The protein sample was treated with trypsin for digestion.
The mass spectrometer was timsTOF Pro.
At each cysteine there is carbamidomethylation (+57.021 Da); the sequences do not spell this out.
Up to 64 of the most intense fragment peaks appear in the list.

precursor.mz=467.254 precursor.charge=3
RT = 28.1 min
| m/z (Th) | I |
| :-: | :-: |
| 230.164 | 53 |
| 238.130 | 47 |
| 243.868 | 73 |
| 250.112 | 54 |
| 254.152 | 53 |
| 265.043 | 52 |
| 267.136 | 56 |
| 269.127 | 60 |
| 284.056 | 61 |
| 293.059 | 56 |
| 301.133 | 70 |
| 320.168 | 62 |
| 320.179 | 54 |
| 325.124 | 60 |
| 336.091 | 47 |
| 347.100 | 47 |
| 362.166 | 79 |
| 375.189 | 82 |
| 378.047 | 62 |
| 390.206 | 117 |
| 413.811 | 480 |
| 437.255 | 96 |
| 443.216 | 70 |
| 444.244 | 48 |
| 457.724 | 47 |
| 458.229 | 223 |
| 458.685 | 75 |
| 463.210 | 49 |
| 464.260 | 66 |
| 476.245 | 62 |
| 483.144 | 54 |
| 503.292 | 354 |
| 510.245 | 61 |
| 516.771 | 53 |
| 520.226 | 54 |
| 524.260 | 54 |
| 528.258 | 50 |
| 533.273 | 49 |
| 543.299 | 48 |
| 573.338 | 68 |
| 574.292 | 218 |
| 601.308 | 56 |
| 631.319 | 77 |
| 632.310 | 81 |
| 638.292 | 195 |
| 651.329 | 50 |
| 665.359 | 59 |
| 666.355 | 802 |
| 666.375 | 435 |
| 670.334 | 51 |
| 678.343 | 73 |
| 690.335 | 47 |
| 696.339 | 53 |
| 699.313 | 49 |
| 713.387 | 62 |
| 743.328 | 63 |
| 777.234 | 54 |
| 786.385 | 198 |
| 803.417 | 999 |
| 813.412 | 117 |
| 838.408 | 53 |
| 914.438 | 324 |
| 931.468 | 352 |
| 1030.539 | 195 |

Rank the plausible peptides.
AAQVVQHYLNTR (0.99)

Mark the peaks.
y6 = 803.42; y5 = 666.36; y4 = 503.29; y7 = 931.47; y7-NH3 = 914.44; y6-NH3 = 786.39; y8 = 1030.54; y3 = 390.21; int VVQH = 464.26; int VQHY = 528.26; y7-NH3(2+) = 457.72

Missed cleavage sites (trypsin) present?
No missed cleavages.

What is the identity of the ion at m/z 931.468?
m/z 931.468, ion y7, the last 7 residues (QHYLNTR), charge 1+.

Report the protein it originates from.
Latexin (lxn, A0A8C9YF81, Sander lucioperca), residues 62 to 73.

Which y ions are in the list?
y3, y4, y5, y6, y7 and y8.